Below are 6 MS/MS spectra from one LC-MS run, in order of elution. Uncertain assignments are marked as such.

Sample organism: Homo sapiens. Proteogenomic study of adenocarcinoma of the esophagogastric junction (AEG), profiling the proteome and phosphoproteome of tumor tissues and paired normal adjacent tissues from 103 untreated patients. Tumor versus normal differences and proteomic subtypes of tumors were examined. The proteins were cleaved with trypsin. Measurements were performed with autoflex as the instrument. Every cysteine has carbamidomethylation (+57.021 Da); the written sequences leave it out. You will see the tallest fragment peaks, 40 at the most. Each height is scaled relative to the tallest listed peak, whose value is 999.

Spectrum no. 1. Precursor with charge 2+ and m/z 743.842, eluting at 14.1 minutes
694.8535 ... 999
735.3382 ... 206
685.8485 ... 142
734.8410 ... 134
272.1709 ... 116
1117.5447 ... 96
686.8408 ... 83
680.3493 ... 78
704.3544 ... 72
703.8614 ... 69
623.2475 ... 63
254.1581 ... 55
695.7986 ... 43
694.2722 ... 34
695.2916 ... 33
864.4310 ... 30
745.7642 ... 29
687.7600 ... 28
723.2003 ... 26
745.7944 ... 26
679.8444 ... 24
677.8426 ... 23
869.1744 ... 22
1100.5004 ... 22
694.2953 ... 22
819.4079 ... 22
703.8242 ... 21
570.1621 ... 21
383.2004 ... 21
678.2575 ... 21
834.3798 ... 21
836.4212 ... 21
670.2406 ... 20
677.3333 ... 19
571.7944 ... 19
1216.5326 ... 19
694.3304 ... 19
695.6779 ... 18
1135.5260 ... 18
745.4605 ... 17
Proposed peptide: RPEGPGAQAPSS[Phospho]PR (confidence 80%); or RPEGPGAQAPS[Phospho]SPR (confidence 10%)
Too few site-determining ions to place the modification firmly.
Matched peaks, assuming the first:
* 272.1709 = y2
* 623.2475 = y5
* 694.2953 = y6
* 254.1581 = b2
* 383.2004 = b3
* 864.4310 = b9
* 1135.5260 = y12-H3PO4
* 1117.5447 = b12-H3PO4
* 694.8535 = precursor-H3PO4++
* 734.8410 = precursor-H2O++
* 735.3382 = precursor-NH3++

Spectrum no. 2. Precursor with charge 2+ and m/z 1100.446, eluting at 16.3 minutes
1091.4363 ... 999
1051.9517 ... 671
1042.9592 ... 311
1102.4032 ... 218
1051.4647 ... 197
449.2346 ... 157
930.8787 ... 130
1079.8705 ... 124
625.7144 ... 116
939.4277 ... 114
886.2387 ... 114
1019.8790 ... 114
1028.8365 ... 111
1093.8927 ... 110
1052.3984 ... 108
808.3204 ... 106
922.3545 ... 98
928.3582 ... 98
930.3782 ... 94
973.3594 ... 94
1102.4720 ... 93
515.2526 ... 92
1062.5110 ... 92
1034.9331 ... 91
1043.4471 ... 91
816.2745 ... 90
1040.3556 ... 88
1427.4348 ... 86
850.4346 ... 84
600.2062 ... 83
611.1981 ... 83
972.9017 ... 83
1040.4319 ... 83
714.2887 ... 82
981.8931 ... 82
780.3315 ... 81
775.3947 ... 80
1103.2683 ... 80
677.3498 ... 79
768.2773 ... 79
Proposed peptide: EPDEEKS[Phospho]DQQGEALDSSQK (confidence 60%)
Matched peaks:
* 449.2346 = y4
* 677.3498 = y6
* 1062.5110 = y10
* 600.2062 = b5
* 1040.4319 = b9-H3PO4
* 1051.4647 = precursor-H3PO4++
* 1091.4363 = precursor-H2O++

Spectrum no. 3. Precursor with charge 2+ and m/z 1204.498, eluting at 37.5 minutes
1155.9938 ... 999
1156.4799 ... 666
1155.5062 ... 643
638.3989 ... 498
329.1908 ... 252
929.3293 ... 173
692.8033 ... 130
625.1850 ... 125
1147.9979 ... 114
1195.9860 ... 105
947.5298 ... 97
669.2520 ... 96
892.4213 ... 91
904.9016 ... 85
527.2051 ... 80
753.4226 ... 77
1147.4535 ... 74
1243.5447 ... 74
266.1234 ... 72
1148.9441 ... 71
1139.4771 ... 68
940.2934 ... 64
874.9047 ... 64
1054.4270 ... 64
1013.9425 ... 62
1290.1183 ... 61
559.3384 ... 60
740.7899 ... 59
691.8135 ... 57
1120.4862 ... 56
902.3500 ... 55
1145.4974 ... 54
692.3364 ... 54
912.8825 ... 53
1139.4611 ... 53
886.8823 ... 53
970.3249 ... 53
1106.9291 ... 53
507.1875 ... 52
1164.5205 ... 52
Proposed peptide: VEGS[Phospho]GDPEEGKMDDEDPLVPGR (confidence 60%)
Matched peaks:
* 329.1908 = y3
* 638.3989 = y6
* 753.4226 = y7
* 1243.5447 = y11
* 892.4213 = y16++
* 625.1850 = b6
* 527.2051 = b6-H3PO4
* 1155.5062 = precursor-H3PO4++
* 1195.9860 = precursor-NH3++

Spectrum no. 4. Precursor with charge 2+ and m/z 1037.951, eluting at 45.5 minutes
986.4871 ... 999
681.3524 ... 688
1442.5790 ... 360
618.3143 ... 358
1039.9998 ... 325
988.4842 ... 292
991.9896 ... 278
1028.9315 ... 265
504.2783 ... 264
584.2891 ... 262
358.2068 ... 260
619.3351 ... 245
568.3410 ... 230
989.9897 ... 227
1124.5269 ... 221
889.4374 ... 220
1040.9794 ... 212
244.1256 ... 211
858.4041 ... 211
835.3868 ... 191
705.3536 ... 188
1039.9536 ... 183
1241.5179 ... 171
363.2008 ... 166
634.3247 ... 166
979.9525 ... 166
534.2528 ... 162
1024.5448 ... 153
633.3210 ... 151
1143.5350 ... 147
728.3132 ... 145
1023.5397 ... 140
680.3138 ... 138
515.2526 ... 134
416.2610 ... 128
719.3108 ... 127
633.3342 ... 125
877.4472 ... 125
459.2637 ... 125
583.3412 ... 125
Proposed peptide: GSVFLESDSS[Phospho]PPSSSDAGLR (confidence 60%); or GSVFLESDS[Phospho]SPPSSSDAGLR (confidence 20%); or GSVFLES[Phospho]DSSPPSSSDAGLR (confidence 5%)
Too few site-determining ions to place the modification firmly.
Matched peaks, assuming the first:
* 416.2610 = y4
* 618.3143 = y6
* 705.3536 = y7
* 889.4374 = y9
* 986.4871 = y10
* 1442.5790 = y14
* 244.1256 = b3
* 504.2783 = b5
* 633.3210 = b6
* 835.3868 = b8
* 1028.9315 = precursor-H2O++

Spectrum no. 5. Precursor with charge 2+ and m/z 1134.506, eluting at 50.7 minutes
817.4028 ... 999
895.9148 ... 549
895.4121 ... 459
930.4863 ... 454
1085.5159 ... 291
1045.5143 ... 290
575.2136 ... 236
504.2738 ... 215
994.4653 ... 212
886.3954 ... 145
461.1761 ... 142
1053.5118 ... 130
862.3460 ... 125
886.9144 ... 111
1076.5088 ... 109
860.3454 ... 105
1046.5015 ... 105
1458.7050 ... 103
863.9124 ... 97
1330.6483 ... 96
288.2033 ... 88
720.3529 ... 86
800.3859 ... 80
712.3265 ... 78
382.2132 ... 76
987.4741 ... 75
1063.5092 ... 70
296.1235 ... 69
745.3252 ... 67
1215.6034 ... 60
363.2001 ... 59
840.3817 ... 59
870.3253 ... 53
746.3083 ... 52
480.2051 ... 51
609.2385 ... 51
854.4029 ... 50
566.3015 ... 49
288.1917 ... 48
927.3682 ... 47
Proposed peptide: LS[Phospho]PTPSM[Oxidation]QDGLDLPSETDLR (confidence 98%)
Modified residues: phosphorylation on S2 and oxidation on M7 | Calculated monoisotopic mass: 2267.0029 Da | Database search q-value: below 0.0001
Matched peaks:
* 288.2033 = y2
* 504.2738 = y4
* 720.3529 = y6
* 817.4028 = y7
* 930.4863 = y8
* 1045.5143 = y9
* 1215.6034 = y11
* 1330.6483 = y12
* 1458.7050 = y13
* 895.4121 = y16++
* 994.4653 = y18++
* 800.3859 = y7-NH3
* 461.1761 = b4-H2O
* 712.3265 = b7-H3PO4
* 746.3083 = b7-CH4SO
* 840.3817 = b8-H3PO4
* 1085.5159 = precursor-H3PO4++
* 575.2136 = internal-PSM[Oxidation]QD
* 895.9148 = y16++ M+1

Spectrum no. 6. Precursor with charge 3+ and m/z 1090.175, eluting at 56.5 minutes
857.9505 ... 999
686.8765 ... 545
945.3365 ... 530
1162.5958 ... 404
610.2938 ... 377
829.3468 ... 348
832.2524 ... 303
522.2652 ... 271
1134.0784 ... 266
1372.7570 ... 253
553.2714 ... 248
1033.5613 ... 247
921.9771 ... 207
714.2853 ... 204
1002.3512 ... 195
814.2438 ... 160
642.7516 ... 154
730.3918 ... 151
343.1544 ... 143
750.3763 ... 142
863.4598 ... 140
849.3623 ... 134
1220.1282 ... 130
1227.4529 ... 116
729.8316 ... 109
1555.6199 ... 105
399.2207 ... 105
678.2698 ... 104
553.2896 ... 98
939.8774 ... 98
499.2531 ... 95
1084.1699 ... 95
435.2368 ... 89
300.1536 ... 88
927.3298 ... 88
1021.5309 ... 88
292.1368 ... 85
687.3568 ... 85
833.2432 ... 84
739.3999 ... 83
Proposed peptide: TTCS[Phospho]SGSALGPGAGAAQPSASPLEGLLDLSYPR (confidence 30%); or TTCSS[Phospho]GSALGPGAGAAQPSASPLEGLLDLSYPR (confidence 20%); or T[Phospho]TCSSGSALGPGAGAAQPSASPLEGLLDLSYPR (confidence 20%); or TT[Phospho]CSSGSALGPGAGAAQPSASPLEGLLDLSYPR (confidence 15%)
Too few site-determining ions to place the modification firmly.
Matched peaks, assuming the first:
* 435.2368 = y3
* 522.2652 = y4
* 750.3763 = y6
* 863.4598 = y7
* 1033.5613 = y9
* 1162.5958 = y10
* 1372.7570 = y12
* 686.8765 = y12++
* 730.3918 = y13++
* 857.9505 = y16++
* 921.9771 = y17++
* 1021.5309 = y20++
* 1134.0784 = y23++
* 832.2524 = b8
* 945.3365 = b9
* 1002.3512 = b10
* 1227.4529 = b13
* 814.2438 = b8-H2O
* 927.3298 = b9-H2O
* 1084.1699 = precursor-H2O+++
* 300.1536 = internal-LEG
* 399.2207 = internal-GLLD